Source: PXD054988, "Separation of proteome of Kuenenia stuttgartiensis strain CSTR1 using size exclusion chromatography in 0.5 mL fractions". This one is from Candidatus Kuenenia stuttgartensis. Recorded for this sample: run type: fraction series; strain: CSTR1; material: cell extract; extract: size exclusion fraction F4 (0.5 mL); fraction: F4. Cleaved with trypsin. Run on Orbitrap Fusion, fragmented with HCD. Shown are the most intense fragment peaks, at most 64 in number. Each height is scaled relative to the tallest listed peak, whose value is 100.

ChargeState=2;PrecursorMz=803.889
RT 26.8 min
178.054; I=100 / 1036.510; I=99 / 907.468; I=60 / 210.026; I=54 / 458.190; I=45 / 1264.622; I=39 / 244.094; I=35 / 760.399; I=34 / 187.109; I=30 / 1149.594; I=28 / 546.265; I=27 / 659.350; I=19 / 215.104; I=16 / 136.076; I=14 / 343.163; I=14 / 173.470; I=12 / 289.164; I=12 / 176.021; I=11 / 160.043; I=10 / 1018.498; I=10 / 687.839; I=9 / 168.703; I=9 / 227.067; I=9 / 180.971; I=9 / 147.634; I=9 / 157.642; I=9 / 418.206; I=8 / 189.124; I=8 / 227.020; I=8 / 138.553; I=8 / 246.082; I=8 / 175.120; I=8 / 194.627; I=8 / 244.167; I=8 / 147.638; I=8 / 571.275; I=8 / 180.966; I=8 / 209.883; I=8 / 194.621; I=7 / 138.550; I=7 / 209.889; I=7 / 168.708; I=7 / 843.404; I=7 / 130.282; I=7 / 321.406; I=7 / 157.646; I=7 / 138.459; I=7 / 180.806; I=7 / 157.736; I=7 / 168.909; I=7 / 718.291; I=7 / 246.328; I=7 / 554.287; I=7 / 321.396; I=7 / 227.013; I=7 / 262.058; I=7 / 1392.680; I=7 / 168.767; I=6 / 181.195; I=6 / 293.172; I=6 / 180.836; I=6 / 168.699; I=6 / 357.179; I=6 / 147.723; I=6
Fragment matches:
* 175.120 = y1
* 289.164 = y2
* 418.206 = y3
* 546.265 = y4
* 659.350 = y5
* 760.399 = y6
* 907.468 = y7
* 1036.510 = y8
* 1149.594 = y9
* 1264.622 = y10
* 1392.680 = y11
* 215.104 = b2
* 343.163 = b3
* 458.190 = b4
* 571.275 = b5
* 1018.498 = y8-H2O
* 687.839 = y11-H2O^2
* 187.109 = a2
* 244.094 = int QD
* 357.179 = int QDI
Proposed peptide: DVQDIEFTIQENR
P(correct): 99%
Competing matches: none found
PTMs: none; Molecular formula: C68H107N19O26; Calculated monoisotopic mass: 1605.7635 Da; Explained intensity: 52%; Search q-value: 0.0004; Source protein: Pyruvate, phosphate dikinase (ppsA, Q1Q177)